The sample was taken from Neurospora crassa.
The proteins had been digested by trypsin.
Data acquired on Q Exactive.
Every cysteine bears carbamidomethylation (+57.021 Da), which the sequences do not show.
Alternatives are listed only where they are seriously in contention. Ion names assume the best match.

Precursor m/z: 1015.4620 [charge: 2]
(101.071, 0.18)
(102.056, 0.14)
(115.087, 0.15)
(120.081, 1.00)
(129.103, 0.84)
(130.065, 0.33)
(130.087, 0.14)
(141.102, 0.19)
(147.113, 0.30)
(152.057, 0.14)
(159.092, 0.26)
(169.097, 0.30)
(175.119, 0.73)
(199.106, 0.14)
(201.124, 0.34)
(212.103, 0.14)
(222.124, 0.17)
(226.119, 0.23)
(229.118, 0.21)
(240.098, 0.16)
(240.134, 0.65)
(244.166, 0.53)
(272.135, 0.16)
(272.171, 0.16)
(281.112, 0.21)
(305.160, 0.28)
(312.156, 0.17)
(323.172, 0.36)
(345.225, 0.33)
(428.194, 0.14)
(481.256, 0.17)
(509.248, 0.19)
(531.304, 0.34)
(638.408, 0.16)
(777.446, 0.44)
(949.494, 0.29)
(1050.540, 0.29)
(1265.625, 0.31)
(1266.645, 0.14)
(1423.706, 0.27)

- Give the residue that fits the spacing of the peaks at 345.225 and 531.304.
  For a gap of 186.079, the match is tryptophan (W), with residue mass 186.079.

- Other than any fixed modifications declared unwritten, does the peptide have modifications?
  Yes, it has cyclisation to pyroglutamate on the N-terminus and phosphorylation on T3.

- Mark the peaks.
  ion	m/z
y1 +R	175.119
y3 +AV	345.225
y4 +W	531.304
y6 +FV	777.446
y8 +GD	949.494
y9 +T	1050.540
y11 +SQ	1265.625
y13 +GT	1423.706
b2 +(-17.03)-QK	240.134
b2-H2O	222.124
b3-H3PO4	323.172
b4-H3PO4	509.248
Imm-Q	101.071
Imm-F	120.081
Imm-W	159.092

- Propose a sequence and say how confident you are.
  (-17.03)-QKT(+79.97)WGTSQTGDFVWAVR
Assignment confidence: very likely

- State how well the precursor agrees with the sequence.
  The calculated m/z equals 1015.4620; accordingly, the error equals 0.0 ppm.

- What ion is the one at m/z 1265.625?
  That's y11 at m/z 1265.625, in other words the last 11 residues (SQTGDFVWAVR), charge 1+.

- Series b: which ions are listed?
  b2.

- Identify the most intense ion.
  The signal at m/z 120.081 corresponds to Imm-F, namely the immonium ion of phenylalanine.